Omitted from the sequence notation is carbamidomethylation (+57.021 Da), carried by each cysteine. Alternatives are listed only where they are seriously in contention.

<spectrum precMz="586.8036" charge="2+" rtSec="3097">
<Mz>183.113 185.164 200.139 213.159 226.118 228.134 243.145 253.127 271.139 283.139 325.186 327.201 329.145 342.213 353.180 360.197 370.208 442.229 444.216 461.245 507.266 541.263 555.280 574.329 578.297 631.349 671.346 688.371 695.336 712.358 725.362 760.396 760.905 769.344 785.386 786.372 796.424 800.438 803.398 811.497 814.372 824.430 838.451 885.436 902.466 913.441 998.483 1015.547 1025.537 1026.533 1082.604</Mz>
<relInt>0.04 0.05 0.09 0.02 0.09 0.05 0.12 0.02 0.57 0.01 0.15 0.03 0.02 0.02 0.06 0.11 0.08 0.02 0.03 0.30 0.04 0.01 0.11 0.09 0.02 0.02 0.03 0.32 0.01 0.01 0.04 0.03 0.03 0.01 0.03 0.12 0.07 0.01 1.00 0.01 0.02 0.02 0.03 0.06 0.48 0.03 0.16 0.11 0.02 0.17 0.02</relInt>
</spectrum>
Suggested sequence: [Carbamyl]-NLVDNITGQR - firm
Modified residues: carbamylation on the N-terminus
Elemental formula: C47H81N17O18
Theoretical neutral mass: 1171.5945 Da
Explained intensity: 79%
Precursor neutral mass: 1171.593 Da
Order taken from the database: G8-Q9
Explained peaks:
mz,ion
360.20,y3
461.25,y4
574.33,y5
688.37,y6
803.40,y7
902.47,y8
1015.55,y9
271.14,b2
370.21,b3
712.36,b6
998.48,b9
444.22,y4-NH3
671.35,y6-NH3
785.39,y7-H2O
786.37,y7-NH3
885.44,y8-NH3
253.13,b2-H2O
353.18,b3-NH3
695.34,b6-NH3
243.15,a2
342.21,a3
185.16,int. LV-CO
200.14,int. NI-CO
213.16,int. LV
228.13,int. NI
329.15,int. VDN
442.23,int. LVDN

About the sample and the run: organism=Homo sapiens. Sample conditions: strain: BT-474; material: cultured breast cancer cells; extract: full proteome, hydrophilic strong anion exchange fractionation; fraction: 4. The proteins underwent trypsin digestion. Fragmented by HCD.